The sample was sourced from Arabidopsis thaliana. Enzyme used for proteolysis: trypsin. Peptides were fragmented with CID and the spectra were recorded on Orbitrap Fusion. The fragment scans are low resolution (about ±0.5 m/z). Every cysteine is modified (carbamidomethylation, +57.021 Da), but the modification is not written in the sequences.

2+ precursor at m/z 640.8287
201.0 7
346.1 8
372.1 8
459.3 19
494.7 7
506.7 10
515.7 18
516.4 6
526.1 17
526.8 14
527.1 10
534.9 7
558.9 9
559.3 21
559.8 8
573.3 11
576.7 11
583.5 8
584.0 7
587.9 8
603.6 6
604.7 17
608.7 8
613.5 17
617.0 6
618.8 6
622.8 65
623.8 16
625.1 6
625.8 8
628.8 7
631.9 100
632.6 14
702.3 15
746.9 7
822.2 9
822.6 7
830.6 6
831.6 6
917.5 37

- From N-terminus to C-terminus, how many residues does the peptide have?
  Residue count: 11.

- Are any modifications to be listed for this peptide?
  No, none.

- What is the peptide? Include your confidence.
  YSISKENPSQK
ID confidence: 99%

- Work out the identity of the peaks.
  346.1: b3-H2O
459.3: y4
515.7: y9^2+
559.3: y10^2+
573.3: y5
631.9: precursor-H2O^2+
702.3: y6
822.6: b7
917.5: y8

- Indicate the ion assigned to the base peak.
  That peak, m/z 631.9, is precursor-H2O^2+: the whole peptide after loss of water.

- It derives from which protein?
  Protein MEI2-like 1 (ML1, Q8W4I9), residues 287 to 297; the same sequence is also encoded elsewhere (other genes: 3).

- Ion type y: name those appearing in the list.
  y4, y5, y6, y8, y9 and y10.